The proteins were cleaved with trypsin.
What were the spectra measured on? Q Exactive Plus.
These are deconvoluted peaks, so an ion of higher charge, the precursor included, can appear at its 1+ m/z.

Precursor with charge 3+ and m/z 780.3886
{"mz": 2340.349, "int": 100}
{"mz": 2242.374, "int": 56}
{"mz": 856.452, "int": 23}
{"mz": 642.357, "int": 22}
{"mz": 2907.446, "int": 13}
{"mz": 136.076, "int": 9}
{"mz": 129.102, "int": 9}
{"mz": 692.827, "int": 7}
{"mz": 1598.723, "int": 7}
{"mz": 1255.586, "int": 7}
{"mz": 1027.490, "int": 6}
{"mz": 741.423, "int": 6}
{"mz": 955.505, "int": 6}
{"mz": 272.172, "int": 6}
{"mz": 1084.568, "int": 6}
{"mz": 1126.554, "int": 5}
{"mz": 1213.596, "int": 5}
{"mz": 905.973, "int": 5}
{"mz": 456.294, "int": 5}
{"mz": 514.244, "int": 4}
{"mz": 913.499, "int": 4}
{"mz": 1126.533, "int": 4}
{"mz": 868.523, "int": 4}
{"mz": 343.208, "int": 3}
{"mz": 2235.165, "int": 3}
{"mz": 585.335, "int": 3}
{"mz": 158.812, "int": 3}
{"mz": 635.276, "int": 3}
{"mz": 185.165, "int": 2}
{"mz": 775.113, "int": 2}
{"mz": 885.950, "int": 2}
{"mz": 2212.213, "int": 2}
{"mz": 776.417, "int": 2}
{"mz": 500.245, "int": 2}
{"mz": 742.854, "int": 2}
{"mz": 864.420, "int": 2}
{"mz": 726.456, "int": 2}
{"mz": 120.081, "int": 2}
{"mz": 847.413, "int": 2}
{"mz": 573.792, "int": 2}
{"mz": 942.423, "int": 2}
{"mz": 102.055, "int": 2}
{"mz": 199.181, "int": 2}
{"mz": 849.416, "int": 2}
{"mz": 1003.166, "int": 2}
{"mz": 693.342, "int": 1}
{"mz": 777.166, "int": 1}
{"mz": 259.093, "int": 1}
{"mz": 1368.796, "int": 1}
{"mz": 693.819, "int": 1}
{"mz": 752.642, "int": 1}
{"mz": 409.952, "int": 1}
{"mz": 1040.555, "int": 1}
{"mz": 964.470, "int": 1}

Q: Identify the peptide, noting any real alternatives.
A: KHPDADSLYVEEVDVGEIAPR
Chance of being right: 0.99

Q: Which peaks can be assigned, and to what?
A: 102.055 imm. E | 136.076 imm. Y | 272.172 y2 | 343.208 y3 | 456.294 y4 | 514.244 b9++ | 585.335 y5 | 642.357 y6 | 692.827 b12++ | 741.423 y7 | 849.416 b15++ | 856.452 y8 | 864.420 b8 | 942.423 b17++ | 955.505 y9 | 1027.490 b9 | 1084.568 y10 | 1126.554 b10 | 1213.596 y11 | 1255.586 b11 | 1598.723 b14

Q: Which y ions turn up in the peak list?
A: y2, y3, y4, y5, y6, y7, y8, y9, y10 and y11.